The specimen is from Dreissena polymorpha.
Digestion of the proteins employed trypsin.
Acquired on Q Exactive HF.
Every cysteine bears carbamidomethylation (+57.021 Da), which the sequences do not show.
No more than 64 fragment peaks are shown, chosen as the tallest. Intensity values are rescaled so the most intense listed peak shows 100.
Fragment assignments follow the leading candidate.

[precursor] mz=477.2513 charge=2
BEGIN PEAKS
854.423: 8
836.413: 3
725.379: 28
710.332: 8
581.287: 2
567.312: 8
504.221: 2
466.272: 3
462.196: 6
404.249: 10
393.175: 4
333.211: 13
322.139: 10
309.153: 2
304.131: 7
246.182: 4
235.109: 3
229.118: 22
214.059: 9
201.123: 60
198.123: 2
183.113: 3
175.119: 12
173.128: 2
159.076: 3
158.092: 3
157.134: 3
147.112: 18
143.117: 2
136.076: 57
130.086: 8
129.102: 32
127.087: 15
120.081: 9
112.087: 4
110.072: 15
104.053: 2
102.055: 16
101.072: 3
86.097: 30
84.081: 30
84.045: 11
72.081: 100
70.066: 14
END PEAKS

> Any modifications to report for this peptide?
No reportable modification.

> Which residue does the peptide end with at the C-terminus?
That is lysine (K).

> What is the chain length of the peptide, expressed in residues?
9 residues in total.

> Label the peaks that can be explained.
m/z 72.08: imm(V)
m/z 201.12: a2
m/z 136.08: imm(Y)
m/z 129.10: y1-H2O
m/z 84.08: imm(K-NH3)
m/z 725.38: y7
m/z 229.12: b2
m/z 147.11: y1
m/z 102.06: imm(E)
m/z 333.21: y3
m/z 84.05: imm(E-H2O)
m/z 322.14: int(SAY)
m/z 404.25: y4
m/z 567.31: y5
m/z 130.09: y1-NH3
m/z 854.42: y8
m/z 393.18: int(SAYA)
m/z 246.18: y2
m/z 836.41: y8-H2O
m/z 159.08: int(SA)
m/z 235.11: int(AY)

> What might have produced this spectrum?
VESAYASVK (99%)

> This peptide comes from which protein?
Tumor protein D54 (DPMN_069809, A0A9D3Z1V7), residues 169 to 177.

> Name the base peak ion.
m/z 72.081 is imm(V): the immonium ion of valine.

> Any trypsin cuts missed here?
No site was missed.

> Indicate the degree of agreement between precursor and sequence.
The expected m/z is 477.2506, making the error +1.6 ppm.